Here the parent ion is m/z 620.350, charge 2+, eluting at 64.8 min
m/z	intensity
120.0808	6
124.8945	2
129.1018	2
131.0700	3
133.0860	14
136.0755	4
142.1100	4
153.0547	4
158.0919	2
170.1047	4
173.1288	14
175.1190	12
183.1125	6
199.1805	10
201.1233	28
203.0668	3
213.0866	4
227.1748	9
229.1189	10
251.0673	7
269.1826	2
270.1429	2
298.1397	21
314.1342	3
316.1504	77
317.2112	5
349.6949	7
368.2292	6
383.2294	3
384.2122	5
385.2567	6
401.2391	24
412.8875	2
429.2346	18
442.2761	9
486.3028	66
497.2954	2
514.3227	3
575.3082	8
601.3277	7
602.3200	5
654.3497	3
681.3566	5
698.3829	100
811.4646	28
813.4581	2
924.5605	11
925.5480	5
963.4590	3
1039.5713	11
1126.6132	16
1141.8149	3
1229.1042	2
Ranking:
  ISDILPDTPLR - near certain
Modifications: none
Bond coverage: 9 of 10
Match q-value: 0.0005
Species: Echinicola pacifica
Neutral mass: 1238.685 Da
Stretches of unproven order: P9-L10
Labelled peaks:
* 175.1190 = y1
* 385.2567 = y3
* 486.3028 = y4
* 601.3277 = y5
* 698.3829 = y6
* 349.6949 = y6^2
* 811.4646 = y7
* 1039.5713 = y9
* 1126.6132 = y10
* 201.1233 = b2
* 316.1504 = b3
* 429.2346 = b4
* 158.0919 = y1-NH3
* 368.2292 = y3-NH3
* 681.3566 = y6-NH3
* 183.1125 = b2-H2O
* 298.1397 = b3-H2O
* 173.1288 = a2
* 401.2391 = a4
* 199.1805 = internal IL-CO
* 203.0668 = internal SD
* 213.0866 = internal PD
* 227.1748 = internal IL
* 229.1189 = internal DI
* 314.1342 = internal PDT

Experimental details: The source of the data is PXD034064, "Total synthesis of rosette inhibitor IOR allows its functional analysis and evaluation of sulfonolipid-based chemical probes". Proteolysis: trypsin.